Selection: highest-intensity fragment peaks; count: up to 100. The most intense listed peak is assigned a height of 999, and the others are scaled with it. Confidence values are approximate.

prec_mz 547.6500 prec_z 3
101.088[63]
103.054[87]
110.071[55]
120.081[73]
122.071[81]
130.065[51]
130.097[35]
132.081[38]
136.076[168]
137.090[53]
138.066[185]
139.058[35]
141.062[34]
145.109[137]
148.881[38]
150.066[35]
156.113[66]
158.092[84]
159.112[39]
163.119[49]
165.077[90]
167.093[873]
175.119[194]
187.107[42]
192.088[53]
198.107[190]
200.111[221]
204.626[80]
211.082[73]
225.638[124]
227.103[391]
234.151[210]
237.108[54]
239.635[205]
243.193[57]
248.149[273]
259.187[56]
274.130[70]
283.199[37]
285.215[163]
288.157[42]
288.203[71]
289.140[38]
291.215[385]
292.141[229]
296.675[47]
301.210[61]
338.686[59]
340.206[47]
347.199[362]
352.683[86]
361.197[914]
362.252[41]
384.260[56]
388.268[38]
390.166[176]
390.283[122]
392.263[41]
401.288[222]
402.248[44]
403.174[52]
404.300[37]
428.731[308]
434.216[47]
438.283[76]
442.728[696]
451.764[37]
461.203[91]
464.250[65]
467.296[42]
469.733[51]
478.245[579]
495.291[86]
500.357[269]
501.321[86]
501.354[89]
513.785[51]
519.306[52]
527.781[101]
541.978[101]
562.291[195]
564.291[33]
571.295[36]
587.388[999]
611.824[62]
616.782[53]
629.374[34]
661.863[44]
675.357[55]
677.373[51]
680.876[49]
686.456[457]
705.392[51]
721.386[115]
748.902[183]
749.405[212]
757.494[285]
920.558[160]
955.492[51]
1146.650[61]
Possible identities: {"(itraq4)-RH(cam)PEYAVSVLLR": "90%"}
Theoretical neutral mass: 1639.9280 Da
Error: +0.1 ppm
Bonds covered: 11 of 11
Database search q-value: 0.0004
Source protein: Albumin (ALB, P02769)
Fragment annotation: 587.388 y5; 361.197 b4 2+; 442.728 b5 2+; 478.245 b6 2+; 686.456 y6; 227.103 int(PE); 757.494 y7; 248.149 b2 2+; 500.357 y4; 292.141 int(H(cam)P); 401.288 y3; 239.635 b2-NH3 2+; 562.291 b8-H2O 2+; 175.119 y1; 390.166 int(PEY); 136.076 immonium Y; 920.558 y8; 145.109 intact tag; 721.386 b4; 541.978 parent-NH3 3+; 527.781 b7 2+; 461.203 int(PEYA); 495.291 b2; 352.683 b4-NH3 2+; 158.092 y1-NH3; 288.203 y2; 611.824 b9-H2O 2+; 1146.650 y10; 301.210 b1; 384.260 y3-NH3; 110.071 immonium H; 955.492 b6; 469.733 b6-NH3 2+; 677.373 b10 2+; 296.675 b3 2+; 434.216 b5-NH3 2+; 661.863 y11-H2O 2+; 187.107 int(VS); 467.296 a2; 159.112 int(VS-CO); 571.295 b8 2+

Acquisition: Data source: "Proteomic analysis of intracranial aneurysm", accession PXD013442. Sample organism: Homo sapiens. Sample conditions: material: brain vessel tissue; groups in itraq mix: control and three intracranial aneurysm subgroups (pooled). Cleaved with trypsin. Setup: LTQ Orbitrap, HCD.